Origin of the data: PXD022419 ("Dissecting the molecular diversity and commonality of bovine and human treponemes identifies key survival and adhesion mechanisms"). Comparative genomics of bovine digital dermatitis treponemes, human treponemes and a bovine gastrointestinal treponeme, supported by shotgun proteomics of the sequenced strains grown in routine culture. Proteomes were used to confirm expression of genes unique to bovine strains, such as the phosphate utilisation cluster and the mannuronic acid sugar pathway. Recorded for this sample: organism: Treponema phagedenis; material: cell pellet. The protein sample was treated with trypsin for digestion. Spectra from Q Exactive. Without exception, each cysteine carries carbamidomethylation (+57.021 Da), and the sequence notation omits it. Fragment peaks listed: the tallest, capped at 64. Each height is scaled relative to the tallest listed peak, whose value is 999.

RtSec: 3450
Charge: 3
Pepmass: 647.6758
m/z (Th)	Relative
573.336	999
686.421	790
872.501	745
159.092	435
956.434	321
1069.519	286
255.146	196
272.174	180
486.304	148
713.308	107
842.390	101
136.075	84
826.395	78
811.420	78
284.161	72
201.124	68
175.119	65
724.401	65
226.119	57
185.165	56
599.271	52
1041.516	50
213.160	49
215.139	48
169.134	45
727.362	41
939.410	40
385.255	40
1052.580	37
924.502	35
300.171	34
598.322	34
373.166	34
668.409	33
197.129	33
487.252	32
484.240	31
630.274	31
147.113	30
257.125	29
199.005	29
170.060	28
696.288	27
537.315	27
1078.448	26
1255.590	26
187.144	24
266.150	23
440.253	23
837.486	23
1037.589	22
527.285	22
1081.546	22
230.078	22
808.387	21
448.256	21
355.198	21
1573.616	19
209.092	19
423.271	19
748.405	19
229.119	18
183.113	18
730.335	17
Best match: DKPVSAEDNIWISTIPR
Probability correct: 0.99
Intensity explained: 82%
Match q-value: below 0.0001
Fragment matches:
immonium W	159.09
int(PV-CO)	169.13
y1+	175.12
int(IS-H2O)	183.11
int(TI-CO)	187.14
int(PV)	197.13
int(IS)	201.12
int(TI)	215.14
b2-H2O+	226.12
int(DN)	230.08
y2-NH3+	255.15
int(PVS-H2O)	266.15
y2+	272.17
int(PVS)	284.16
int(IW)	300.17
int(PVSA)	355.20
y3+	385.26
b4+	440.25
int(PVSAE)	484.24
y4+	486.30
b5+	527.29
y5+	573.34
b6+	598.32
int(PVSAED)	599.27
y6-H2O+	668.41
y6+	686.42
b7+	727.36
b8+	842.39
y7+	872.50
b9-NH3+	939.41
b9+	956.43
a10+	1041.52
b10+	1069.52
b11+	1255.59
Apparently also in the isolation window: AGQLIFTLDSTK, 2+, precursor 647.36. Ions: y1+ 147.11, b3+ 257.13, y7+ 811.42, y8+ 924.50, y9+ 1037.59